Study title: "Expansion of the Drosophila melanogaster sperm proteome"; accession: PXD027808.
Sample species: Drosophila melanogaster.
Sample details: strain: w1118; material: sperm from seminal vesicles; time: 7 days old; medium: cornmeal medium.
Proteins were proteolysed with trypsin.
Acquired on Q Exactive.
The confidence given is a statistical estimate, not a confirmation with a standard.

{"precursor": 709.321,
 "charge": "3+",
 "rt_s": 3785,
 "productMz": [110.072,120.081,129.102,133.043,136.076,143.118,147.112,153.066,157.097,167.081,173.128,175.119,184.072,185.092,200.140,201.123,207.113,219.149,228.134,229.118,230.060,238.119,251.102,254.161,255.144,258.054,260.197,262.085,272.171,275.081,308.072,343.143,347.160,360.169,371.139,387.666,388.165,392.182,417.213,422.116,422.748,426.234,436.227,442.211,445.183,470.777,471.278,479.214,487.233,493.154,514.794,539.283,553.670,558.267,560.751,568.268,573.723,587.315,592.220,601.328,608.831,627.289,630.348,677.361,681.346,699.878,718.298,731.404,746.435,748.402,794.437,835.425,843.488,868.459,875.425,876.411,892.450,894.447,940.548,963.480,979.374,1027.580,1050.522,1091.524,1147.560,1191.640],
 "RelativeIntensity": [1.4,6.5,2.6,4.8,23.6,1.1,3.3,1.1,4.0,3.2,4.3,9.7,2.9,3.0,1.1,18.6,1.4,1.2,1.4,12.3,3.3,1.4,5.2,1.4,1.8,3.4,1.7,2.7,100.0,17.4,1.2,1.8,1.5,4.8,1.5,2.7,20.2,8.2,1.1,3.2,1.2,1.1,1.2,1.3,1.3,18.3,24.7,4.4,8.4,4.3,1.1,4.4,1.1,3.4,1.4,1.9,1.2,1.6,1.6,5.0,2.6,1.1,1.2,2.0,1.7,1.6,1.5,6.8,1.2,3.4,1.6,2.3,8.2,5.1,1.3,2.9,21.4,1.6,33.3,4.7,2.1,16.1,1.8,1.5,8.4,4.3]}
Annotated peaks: 175.12 [y1], 272.17 [y2], 601.33 [y5], 748.40 [y6], 835.43 [y7], 892.45 [y8], 963.48 [y9], 1050.52 [y10], 1147.56 [y11], 275.08 [b2], 388.17 [b3], 487.23 [b4], 558.27 [b5], 718.30 [b6], 979.37 [b8], 254.16 [y2-H2O], 255.14 [y2-NH3], 875.43 [y8-NH3], 258.05 [b2-NH3], 371.14 [b3-NH3], 133.04 [a1], 360.17 [a3], 157.10 [PS-CO internal], 167.08 [PS-H2O internal], 185.09 [PS internal], 200.14 [NI-CO internal], 228.13 [NI internal], 262.09 [M(+15.99)N internal], 308.07 [C(+57.02)M(+15.99) internal], 422.12 [C(+57.02)M(+15.99)N internal], 493.15 [AC(+57.02)M(+15.99)N internal], 120.08 [immonium F]
Peptide call: C(+57.02)NIVAC(+57.02)M(+15.99)NPSAGSFTIDPR
P(correct): 99%
Lower-ranked matches: nothing close
Modifications: carbamidomethylation on C1, carbamidomethylation on C6 and oxidation on M7
Chemical formula: C87H140N26O30S3
Monoisotopic mass: 2124.9391 Da
Share of listed intensity explained: 50%
Bond coverage: 14 of 18
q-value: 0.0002
Protein's organism: Drosophila melanogaster
Neutral mass: 2124.941 Da
Residues whose order the peaks leave open: C1-N2, M7-N8, T15-D17
Likely co-fragmented peptide: DLYSPPSNTAILK/2 at m/z 709.88, with 147.11 [y1], 229.12 [b2], 260.20 [y2], 392.18 [b3], 479.21 [b4], 746.44 [y7], 843.49 [y8], 940.55 [y9], 1027.58 [y10]